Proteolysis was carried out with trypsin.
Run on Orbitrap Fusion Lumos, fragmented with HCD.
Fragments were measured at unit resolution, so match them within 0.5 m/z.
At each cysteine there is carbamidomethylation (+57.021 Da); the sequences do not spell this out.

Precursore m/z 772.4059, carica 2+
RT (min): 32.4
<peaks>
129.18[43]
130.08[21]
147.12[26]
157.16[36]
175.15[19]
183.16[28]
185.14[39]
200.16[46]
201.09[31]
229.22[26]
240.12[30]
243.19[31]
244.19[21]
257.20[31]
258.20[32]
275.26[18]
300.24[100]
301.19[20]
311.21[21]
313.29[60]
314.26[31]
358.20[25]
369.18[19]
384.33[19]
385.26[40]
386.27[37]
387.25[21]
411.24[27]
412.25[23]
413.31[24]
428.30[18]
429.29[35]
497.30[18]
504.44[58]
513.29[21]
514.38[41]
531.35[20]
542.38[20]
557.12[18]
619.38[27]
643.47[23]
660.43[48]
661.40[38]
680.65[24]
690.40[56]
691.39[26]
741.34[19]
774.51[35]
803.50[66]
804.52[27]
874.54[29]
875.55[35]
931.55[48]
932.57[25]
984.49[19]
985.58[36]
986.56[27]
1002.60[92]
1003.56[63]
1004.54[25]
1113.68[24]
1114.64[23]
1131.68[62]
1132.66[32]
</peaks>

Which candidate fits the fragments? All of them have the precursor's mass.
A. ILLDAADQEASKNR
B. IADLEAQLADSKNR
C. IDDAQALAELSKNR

Answer: B
b and y ions with a match: 2 for A, 14 for B and 3 for C.

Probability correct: 0.99
Fragment ions:
ion	m/z
y1	175.15
y4	504.44
y5	619.38
y6	690.40
y7	803.50
y8	931.55
y9	1002.60
y10	1131.68
y12^2	680.65
b2	185.14
b3	300.24
b4	413.31
b5	542.38
b7	741.34
a2	157.16
a4	385.26
a5	514.38
y6 M+1	691.39
y7 M+1	804.52
y8 M+1	932.57
y9 M+1	1003.56
y10 M+1	1132.66